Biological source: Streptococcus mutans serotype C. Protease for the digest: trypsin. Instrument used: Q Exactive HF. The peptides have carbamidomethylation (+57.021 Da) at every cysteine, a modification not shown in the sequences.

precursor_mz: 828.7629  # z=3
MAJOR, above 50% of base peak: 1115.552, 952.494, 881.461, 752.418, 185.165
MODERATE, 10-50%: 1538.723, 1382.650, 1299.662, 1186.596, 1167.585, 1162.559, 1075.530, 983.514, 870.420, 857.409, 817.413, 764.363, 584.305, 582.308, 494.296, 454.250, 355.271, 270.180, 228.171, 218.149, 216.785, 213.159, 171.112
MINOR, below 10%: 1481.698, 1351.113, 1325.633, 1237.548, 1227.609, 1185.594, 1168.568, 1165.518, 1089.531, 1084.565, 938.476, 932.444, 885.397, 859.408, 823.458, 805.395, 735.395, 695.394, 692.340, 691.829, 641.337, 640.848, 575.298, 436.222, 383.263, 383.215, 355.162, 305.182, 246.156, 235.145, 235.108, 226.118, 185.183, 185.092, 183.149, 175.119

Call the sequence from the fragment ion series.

The 3+ precursor ion, m/z 828.7629, has neutral mass 2483.267 Da.

y ladder from the C-terminus, baseline water + proton = 19.018:
y1 175.119: +156.101 = R
y2 246.156: +71.037 = A
y3 383.215: +137.059 = H
y4 454.250: +71.035 = A
y5 582.308: +128.058 = Q
y6 695.394: +113.086 = L/I
y7 752.418: +57.024 = G
y8 881.461: +129.043 = E
y9 952.494: +71.033 = A
y10 1115.552: +163.058 = Y
y11 1186.596: +71.044 = A
y12 1299.662: +113.066 = L/I
Remainder from the last y ion to MH+: 1184.61 = a gap that this step does not resolve

b ladder, starting at 1.007 for a proton, read from the N-terminus:
b 870.420: +869.413 = a gap that this step does not resolve
b 983.514: +113.094 = L/I
b 1084.565: +101.051 = T
b 1185.594: +101.029 = T

That gives [869.413 Da]LTTLAYAEGLQAHAR; these steps do not settle the rest. Read L as L or I.

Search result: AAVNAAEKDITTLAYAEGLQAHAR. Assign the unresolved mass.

869.413 = AAVNAAEKD (calculated 869.424)
Total: 2483.277 Da calculated, 2483.267 Da from the precursor.

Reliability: firm, 99%
Ions assigned:
ion	m/z
int(AV)	171.112
y1	175.119
int(AY)	235.108
y2	246.156
y3	383.215
y4	454.250
y5	582.308
b12-H2O++	584.305
b13-H2O++	640.848
b13-NH3++	641.337
y6	695.394
y7-NH3	735.395
y7	752.418
b9	870.420
y8	881.461
y9	952.494
b10	983.514
b11	1084.565
y10	1115.552
b12-H2O	1167.585
b12-NH3	1168.568
b12	1185.594
y11	1186.596
y12	1299.662
Probable second peptide in the scan: IVGIVKPQEGTTSESSSAGVGYSHDLTDYLAK [z=4] - b2 213.159, y2 218.149, b3 270.180, b4 383.263, y4 494.296, y7 823.458, y8 938.476, y11 1325.633, y12 1382.650